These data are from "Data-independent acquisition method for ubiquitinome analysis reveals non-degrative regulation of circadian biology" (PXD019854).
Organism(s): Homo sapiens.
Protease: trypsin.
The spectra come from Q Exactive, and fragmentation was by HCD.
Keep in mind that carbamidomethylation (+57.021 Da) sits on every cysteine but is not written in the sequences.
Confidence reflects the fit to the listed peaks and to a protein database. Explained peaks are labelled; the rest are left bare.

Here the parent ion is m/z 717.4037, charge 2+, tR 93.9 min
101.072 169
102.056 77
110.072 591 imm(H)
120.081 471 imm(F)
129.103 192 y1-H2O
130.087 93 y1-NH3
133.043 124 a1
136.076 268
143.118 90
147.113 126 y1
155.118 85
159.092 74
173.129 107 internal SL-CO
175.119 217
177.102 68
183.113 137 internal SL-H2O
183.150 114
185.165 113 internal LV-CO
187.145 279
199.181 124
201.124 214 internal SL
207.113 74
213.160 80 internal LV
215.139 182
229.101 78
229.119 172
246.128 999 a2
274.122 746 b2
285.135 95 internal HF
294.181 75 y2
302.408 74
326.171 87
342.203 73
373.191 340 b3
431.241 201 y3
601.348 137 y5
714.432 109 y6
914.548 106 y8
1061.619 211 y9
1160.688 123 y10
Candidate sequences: {"CLVFSLIGLHFK": 0.99}
Elemental formula: C69H108N16O15S; Mass error: +1.9 ppm; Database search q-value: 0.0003; Observed mass: 1432.793 Da